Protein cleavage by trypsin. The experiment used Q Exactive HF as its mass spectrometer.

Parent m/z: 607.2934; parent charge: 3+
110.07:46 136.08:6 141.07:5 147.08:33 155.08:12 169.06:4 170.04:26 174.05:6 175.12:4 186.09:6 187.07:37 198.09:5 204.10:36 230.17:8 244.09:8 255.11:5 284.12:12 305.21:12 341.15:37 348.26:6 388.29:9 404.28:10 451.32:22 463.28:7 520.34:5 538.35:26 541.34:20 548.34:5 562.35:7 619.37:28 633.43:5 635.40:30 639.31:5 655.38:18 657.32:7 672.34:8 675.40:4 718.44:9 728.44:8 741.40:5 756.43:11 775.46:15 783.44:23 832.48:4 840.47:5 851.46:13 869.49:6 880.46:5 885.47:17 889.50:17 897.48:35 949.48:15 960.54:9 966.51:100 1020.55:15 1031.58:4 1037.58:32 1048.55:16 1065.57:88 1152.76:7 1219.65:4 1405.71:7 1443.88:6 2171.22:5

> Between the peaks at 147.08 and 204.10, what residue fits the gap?
Peak-to-peak difference 57.02; matches glycine (G), residue mass 57.02.

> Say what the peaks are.
147.08 y1 +Q, 204.10 y2 +G, 657.32 y7, 404.28 b1 +(+304.21)-V, 541.34 b2 +H, 655.38 b3 +N, 783.44 b4 +Q, 897.48 b5 +N, 186.09 y2-H2O, 187.07 y2-NH3, 639.31 y7-H2O, 880.46 b5-NH3, 966.51 b6-H3PO4, 1065.57 b7-H3PO4, 1219.65 b9-H3PO4, 1405.71 b11-H3PO4, 869.49 a5, 155.08 int PG, 244.09 int GEG, 284.12 int PGE, 341.15 int PGEG, 110.07 immonium H, 305.21 intact tag

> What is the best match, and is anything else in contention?
(+304.21)-VHNQNS(+79.97)VPGEGLGQ
Certainty: 99%

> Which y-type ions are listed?
y1, y2 and y7.

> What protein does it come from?
Golgin A3 (Golga3, D3ZLD5), residues 1474 to 1487; it is shared, with other genes numbering 1.

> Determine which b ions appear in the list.
b1, b2, b3, b4 and b5.

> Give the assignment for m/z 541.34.
What appears at m/z 541.34 is b2, namely the first 2 residues (VH), charge 1+.